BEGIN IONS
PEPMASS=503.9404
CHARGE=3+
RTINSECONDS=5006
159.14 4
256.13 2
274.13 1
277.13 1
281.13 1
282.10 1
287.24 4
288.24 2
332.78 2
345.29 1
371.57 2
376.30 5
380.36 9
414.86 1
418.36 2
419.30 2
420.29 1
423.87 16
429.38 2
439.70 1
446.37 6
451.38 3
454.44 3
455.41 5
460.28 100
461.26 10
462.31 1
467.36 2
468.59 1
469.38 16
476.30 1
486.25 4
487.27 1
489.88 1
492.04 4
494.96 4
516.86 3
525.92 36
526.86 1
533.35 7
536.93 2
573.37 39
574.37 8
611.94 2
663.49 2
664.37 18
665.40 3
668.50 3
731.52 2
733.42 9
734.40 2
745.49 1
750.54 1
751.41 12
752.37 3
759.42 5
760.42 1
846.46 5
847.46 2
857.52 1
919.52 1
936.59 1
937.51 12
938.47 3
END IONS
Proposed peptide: (+304.21)-DLMSWIN(+0.98)GIR (confident, 98%)
Modified residues: a TMTpro tag on the N-terminus and deamidation on N7
Molecular formula: C61[13C]7H109N15[15N]2O19S
Precursor mass error: +0.8 ppm
Protein's organism: Homo sapiens
Peak annotations: 159.14 = W immonium; 287.24 = y_5^2+; 380.36 = y_6^2+; 423.87 = y_7^2+; 460.28 = y_4; 461.26 = y_4 isotope; 469.38 = b_5^2+; 516.86 = b_6-18^2+; 525.92 = b_6^2+; 533.35 = b_2; 573.37 = y_5; 611.94 = b_8^2+; 664.37 = b_3; 665.40 = b_3 isotope; 668.50 = b_9^2+; 733.42 = b_4-18; 734.40 = b_4-18 isotope; 751.41 = b_4; 752.37 = b_4 isotope; 759.42 = y_6; 760.42 = y_6 isotope; 846.46 = y_7; 847.46 = y_7 isotope; 937.51 = b_5; 938.47 = b_5 isotope

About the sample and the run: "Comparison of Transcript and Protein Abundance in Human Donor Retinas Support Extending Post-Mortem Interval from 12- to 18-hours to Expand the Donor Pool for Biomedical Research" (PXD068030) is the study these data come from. Source organism: Homo sapiens. The peptides result from digestion with trypsin. Tandem mass spectra were obtained on Orbitrap Eclipse by means of CID fragmentation. Fragment tolerance: 0.5 m/z.